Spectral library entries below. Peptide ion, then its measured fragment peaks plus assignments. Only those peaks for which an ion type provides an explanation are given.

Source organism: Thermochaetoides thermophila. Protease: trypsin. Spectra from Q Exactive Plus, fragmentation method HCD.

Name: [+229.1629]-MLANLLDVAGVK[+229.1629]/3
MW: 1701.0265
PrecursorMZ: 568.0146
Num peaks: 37
143.117 2 internal-VA-CO
171.112 2 internal-VA
186.087 1 internal-AN
187.107 6 internal-DV-CO
200.139 1 internal-NL-CO
215.102 4 internal-DV
227.174 1 internal-LL
228.134 2 internal-NL
229.118 5 internal-LD
230.169 8 intact tag
286.138 1 internal-DVA
328.185 1 internal-LDV
342.201 5 internal-LLD
343.159 2 internal-DVAG
361.209 4 b1
376.274 46 y1
456.243 2 internal-NLLD
474.294 10 b2
475.342 19 y2
514.352 1 y3-H2O
532.364 96 y3
545.330 18 b3
603.401 68 y4
631.379 2 a4
659.373 100 b4
702.470 11 y5
744.463 5 a5
755.429 2 b5-NH3
772.457 65 b5
817.496 26 y6
868.517 1 b6-NH3
885.541 9 b6
930.580 2 y7
983.539 2 b7-NH3
1000.567 81 b7
1099.635 2 b8
1227.697 1 b10
Match confidence: 0.99

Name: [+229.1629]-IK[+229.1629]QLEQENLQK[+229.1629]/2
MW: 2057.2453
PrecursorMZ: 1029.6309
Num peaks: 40
230.169 100 intact tag
315.259 15 a1
343.253 18 b1
376.275 51 y1
487.308 5 y2-NH3
504.333 30 y2
599.878 5 b6(2+)
617.416 18 y3
664.403 9 b7(2+)
672.516 8 a2
700.510 25 b2
721.427 11 b8(2+)
731.459 32 y4
777.967 11 b9(2+)
800.577 8 a3
828.570 28 b3
841.990 11 b10(2+)
842.489 12 y5-H2O
858.505 29 y10(2+)
860.503 10 y5
913.656 5 a4
941.654 19 b4
971.533 5 y6-NH3
988.561 31 y6
1020.619 34 p-H2O(2+)
1021.116 98 p-NH3(2+)
1042.702 6 a5
1070.693 34 b5
1117.601 17 y7
1198.749 16 b6
1230.688 15 y8
1299.795 6 a7
1327.797 23 b7
1341.716 5 y9-NH3
1358.741 20 y9
1441.834 24 b8
1526.918 5 a9
1554.913 15 b9
1682.990 11 b10
1715.990 8 y10
Match confidence: 0.99

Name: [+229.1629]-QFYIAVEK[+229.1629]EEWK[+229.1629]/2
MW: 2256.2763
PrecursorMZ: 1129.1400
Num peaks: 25
230.169 100 intact tag
330.233 24 a1
358.227 72 b1
376.275 46 y1
477.302 18 a2
505.296 48 b2
562.354 43 y2
640.364 21 a3
668.361 86 b3
691.398 22 y3
753.449 14 a4
781.443 55 b4
820.434 20 y4
848.469 27 b10(2+)
852.480 64 b5
950.529 22 y11(2+)
951.548 34 b6
1080.598 22 b7
1120.133 42 p-H2O(2+)
1177.699 35 y5
1306.733 36 y6
1405.808 27 y7
1476.842 39 y8
1589.920 19 y9
1590.917 22 y9+i
Match confidence: 0.98

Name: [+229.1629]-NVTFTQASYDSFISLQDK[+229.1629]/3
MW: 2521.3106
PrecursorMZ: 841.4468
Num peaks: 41
120.080 26 imm(F)
136.075 28 imm(Y)
173.128 5 internal-VT-CO
201.122 6 internal-VT
203.065 6 internal-DS
223.106 7 internal-SY-CO
230.112 6 internal-TQ
230.170 17 intact tag
251.101 5 internal-SY
344.211 4 b1
348.116 9 internal-SYD-H2O
366.129 11 internal-SYD
376.274 48 y1
437.165 4 internal-ASYD
443.281 11 b2
491.301 47 y2
544.328 20 b3
602.332 10 y3-NH3
619.360 62 y3
673.386 5 b4-H2O
691.396 40 b4
732.444 27 y4
774.433 7 b5-H2O
792.444 34 b5
801.463 4 y5-H2O
802.448 5 y5-NH3
819.476 100 y5
892.508 6 a6
902.488 8 b6-H2O
920.502 40 b6
932.560 33 y6
991.538 43 b7
1060.561 22 b8-H2O
1078.568 31 b8
1166.655 7 y8
1241.632 4 b9
1242.634 4 b9+i
1281.684 6 y9
1356.651 12 b10
1425.688 11 b11-H2O
1443.682 10 b11
Match confidence: 0.90

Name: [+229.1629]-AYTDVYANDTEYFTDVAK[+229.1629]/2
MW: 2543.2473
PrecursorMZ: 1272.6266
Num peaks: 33
136.075 5 imm(Y)
230.170 38 intact tag
273.212 10 a1
301.206 20 b1
376.274 31 y1
436.273 3 a2
447.311 28 y2
464.269 15 b2
537.321 3 a3
546.380 35 y3
565.317 8 b3
661.407 13 y4
680.343 100 b4
751.418 6 a5
762.454 23 y5
779.413 40 b5
909.523 16 y6
914.478 7 a6
942.473 35 b6
1013.513 13 b7
1072.581 16 y7
1127.553 8 b8
1201.623 5 y8
1242.582 21 b9
1263.623 9 p-H2O(2+)
1264.123 22 p-NH3(2+)
1302.675 17 y9
1343.628 3 b10
1472.673 11 b11
1531.746 8 y11
1602.787 9 y12
1635.740 6 b12
1765.833 6 y13
Match confidence: 0.99

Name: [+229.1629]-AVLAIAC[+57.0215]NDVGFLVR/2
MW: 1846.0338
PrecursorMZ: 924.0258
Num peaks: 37
120.081 11 imm(F)
175.118 33 y1
230.170 55 intact tag
257.160 6 y2-NH3
273.211 23 a1
301.206 69 b1
370.243 4 y3-NH3
372.280 26 a2
387.270 5 y3
390.104 6 internal-C[+57.0215]ND
400.274 86 b2
461.143 9 internal-AC[+57.0215]ND
485.363 6 a3
513.358 70 b3
556.400 5 a4
584.395 89 b4
591.360 13 y5
669.484 8 a5
690.429 100 y6
697.479 61 b5
768.516 34 b6
805.454 6 y7
915.016 5 p-H2O(2+)
915.514 18 p-NH3(2+)
919.491 10 y8
928.545 9 b7
1042.584 5 b8
1079.527 25 y9
1150.564 67 y10
1157.616 41 b9
1256.687 7 b10
1263.648 46 y11
1313.714 9 b11
1334.686 54 y12
1447.767 52 y13
1460.781 6 b12
1546.836 26 y14
Match confidence: 0.99